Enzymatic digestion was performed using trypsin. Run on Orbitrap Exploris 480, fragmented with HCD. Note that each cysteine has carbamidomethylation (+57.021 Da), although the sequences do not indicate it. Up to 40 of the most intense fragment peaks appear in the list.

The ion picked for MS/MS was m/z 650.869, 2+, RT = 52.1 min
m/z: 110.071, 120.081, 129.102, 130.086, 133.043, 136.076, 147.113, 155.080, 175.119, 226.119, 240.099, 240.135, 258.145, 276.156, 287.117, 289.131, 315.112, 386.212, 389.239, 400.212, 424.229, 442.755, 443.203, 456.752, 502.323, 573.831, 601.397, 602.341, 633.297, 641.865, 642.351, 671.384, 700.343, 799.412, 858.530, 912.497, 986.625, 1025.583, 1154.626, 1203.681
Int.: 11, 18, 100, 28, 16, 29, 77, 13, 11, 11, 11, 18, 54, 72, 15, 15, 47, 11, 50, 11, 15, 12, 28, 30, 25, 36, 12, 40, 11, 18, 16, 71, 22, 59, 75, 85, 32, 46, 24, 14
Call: PGCKGSIVIIEK - moderate; PGCKGSIVLIEK - very low
I/L variants: identical fragment masses.
Measured neutral mass: 1299.723 Da
Peak assignments for the first candidate: [(129.102, "y1-H2O"), (130.086, "y1-NH3"), (133.043, "C(cam) immonium"), (147.113, "y1"), (155.080, "b2"), (258.145, "y2-H2O"), (276.156, "y2"), (287.117, "a3"), (289.131, "internal CK"), (315.112, "b3"), (389.239, "y3"), (400.212, "b8++"), (443.203, "b4"), (456.752, "b9++"), (502.323, "y4"), (573.831, "y10++"), (601.397, "y5"), (602.341, "y11++"), (641.865, "parent-H2O++"), (642.351, "parent-NH3++"), (700.343, "b7"), (799.412, "b8"), (858.530, "y8"), (912.497, "b9"), (986.625, "y9"), (1025.583, "b10"), (1154.626, "b11"), (1203.681, "y11")]